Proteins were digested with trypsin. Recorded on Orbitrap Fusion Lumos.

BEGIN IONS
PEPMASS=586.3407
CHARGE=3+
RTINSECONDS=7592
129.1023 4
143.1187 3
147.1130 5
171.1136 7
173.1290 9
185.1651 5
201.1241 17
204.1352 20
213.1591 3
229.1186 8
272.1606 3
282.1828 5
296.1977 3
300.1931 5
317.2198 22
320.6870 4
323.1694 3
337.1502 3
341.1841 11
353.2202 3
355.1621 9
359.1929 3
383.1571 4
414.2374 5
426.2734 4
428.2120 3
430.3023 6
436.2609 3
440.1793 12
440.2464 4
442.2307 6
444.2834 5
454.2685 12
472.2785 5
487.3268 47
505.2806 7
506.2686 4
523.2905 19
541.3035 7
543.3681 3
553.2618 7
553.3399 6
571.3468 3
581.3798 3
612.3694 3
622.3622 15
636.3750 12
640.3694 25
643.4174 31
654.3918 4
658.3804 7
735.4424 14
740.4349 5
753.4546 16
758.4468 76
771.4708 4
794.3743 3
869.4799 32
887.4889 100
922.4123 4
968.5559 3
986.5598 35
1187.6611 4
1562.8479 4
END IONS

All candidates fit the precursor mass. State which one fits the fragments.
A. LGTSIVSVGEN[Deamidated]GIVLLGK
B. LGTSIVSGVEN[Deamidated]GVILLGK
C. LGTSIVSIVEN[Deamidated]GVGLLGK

Result: C, LGTSIVSIVEN[Deamidated]GVGLLGK. Count the b and y ions that match: 10 for A, 10 for B and 16 for C.

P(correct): 99%
Assigned peaks:
- 129.1023: y1-H2O
- 143.1187: a2
- 147.1130: y1
- 171.1136: b2
- 173.1290: SI-CO internal
- 185.1651: IV-CO internal
- 201.1241: SI internal
- 204.1352: y2
- 213.1591: IV internal
- 229.1186: VE internal
- 272.1606: b3
- 300.1931: y3-NH3
- 317.2198: y3
- 341.1841: b4-H2O
- 359.1929: b4
- 430.3023: y4
- 444.2834: a5
- 454.2685: b5-H2O
- 472.2785: b5
- 487.3268: y5
- 553.3399: b6-H2O
- 571.3468: b6
- 640.3694: b7-H2O
- 643.4174: y7
- 658.3804: b7
- 753.4546: b8-H2O
- 758.4468: y8
- 771.4708: b8
- 869.4799: y9-H2O
- 887.4889: y9
- 968.5559: y10-H2O
- 986.5598: y10